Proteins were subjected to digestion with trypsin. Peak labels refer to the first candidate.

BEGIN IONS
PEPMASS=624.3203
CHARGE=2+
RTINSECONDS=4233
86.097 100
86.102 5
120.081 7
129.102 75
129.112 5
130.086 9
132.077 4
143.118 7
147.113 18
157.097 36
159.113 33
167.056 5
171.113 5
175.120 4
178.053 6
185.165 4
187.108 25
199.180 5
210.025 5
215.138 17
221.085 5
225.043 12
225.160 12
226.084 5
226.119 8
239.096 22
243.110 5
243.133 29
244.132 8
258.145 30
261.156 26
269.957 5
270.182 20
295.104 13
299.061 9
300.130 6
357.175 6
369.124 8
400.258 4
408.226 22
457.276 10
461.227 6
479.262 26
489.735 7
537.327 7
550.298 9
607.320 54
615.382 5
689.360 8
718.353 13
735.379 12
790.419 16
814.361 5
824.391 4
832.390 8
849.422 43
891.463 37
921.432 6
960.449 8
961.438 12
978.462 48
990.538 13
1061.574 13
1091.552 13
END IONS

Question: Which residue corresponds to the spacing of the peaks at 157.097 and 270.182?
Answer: Gap of 113.085 observed, consistent with residue mass 113.084 for leucine or isoleucine (L/I).

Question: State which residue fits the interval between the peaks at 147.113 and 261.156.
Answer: The separation is 114.043, consistent with asparagine (N) at residue mass 114.043.

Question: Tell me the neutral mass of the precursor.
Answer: 1246.626 Da, obtained as 2 × (m/z − 1.00728).

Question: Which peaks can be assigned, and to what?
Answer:
m/z 86.097: immonium L/I
m/z 120.081: immonium F
m/z 129.102: a2+
m/z 130.086: y1-NH3+
m/z 147.113: y1+
m/z 157.097: b2+
m/z 215.138: internal LE-CO
m/z 243.110: internal NQ
m/z 243.133: internal LE
m/z 244.132: y2-NH3+
m/z 261.156: y2+
m/z 270.182: b3+
m/z 300.130: internal NQG
m/z 357.175: internal LEN
m/z 408.226: y3+
m/z 479.262: y4+
m/z 489.735: y9++
m/z 550.298: y5+
m/z 607.320: y6+
m/z 718.353: y7-NH3+
m/z 735.379: y7+
m/z 832.390: y8-NH3+
m/z 849.422: y8+
m/z 960.449: y9-H2O+
m/z 961.438: y9-NH3+
m/z 978.462: y9+
m/z 1091.552: y10+

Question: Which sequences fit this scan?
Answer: GVLENQGAAFNK
Certainty: secure, 99%

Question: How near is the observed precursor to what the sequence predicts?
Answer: Since the calculated m/z is 624.3226, the error works out to -3.6 ppm.